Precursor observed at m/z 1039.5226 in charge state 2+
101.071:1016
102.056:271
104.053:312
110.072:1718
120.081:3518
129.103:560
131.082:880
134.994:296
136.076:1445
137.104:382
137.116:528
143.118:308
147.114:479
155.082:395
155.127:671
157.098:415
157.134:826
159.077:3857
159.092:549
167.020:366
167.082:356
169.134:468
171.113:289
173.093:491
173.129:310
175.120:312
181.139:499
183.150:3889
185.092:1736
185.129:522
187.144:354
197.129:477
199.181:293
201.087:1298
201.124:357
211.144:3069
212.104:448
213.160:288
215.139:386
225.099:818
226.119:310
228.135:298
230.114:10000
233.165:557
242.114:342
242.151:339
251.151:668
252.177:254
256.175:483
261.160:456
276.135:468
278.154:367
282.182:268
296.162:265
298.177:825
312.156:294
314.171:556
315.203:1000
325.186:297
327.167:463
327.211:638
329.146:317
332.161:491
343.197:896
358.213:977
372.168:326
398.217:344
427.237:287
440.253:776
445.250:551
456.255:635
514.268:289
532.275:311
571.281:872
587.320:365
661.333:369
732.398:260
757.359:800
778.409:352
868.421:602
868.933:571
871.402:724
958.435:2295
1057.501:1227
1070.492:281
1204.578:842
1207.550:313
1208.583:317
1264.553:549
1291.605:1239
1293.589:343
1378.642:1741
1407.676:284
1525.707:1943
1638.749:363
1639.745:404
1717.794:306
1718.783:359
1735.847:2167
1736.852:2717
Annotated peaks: 230.11 -> b3; 183.15 -> internal-LP-CO; 159.08 -> b2; 120.08 -> Imm-F; 211.14 -> internal-LP; 1736.85 -> y15 M+1; 958.44 -> y8; 1735.85 -> y15; 1525.71 -> y13; 1378.64 -> y12; 201.09 -> internal-EA; 1291.61 -> y11; 1057.50 -> y9; 315.20 -> a4; 358.21 -> internal-PIF; 343.20 -> b4; 131.08 -> a2; 571.28 -> y5; 1204.58 -> y10; 157.13 -> internal-AL-CO; 757.36 -> y6; 440.25 -> b5; 871.40 -> y7; 155.13 -> y1; 327.21 -> y3; 456.26 -> y4; 868.42 -> y15^2; 233.17 -> internal-IF-CO; 159.09 -> Imm-W; 137.12 -> y1-H2O; 185.13 -> internal-AL; 173.09 -> internal-AT; 256.18 -> y2; 261.16 -> internal-IF; 212.10 -> b3-H2O; 155.08 -> internal-AT-H2O; 532.28 -> internal-PIFSS; 325.19 -> b4-H2O; 102.06 -> Imm-E; 282.18 -> internal-ALP
Candidates, best first:
* SAALPIFSSFVSNWDEATK[Label:13C(6)15N(2)] (confidence 99%)
Chemical formula: C89[13C]6H140N20[15N]2O30; Explained intensity: 67%; Cleavages seen: 17 of 18; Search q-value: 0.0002; Protein match: Ribosomal L1 domain-containing protein 1 (RSL1D1, O76021); Protein positions: 258-276; Species: Homo sapiens; Neutral mass: 2077.031 Da

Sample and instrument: The sample analysed here came from Homo sapiens. Sample conditions: strain: SNU-1; material: cells; health: stomach cancer; fraction: fraction 7. Protease for the digest: trypsin. The instrument in this experiment was Q Exactive; ions were fragmented by HCD.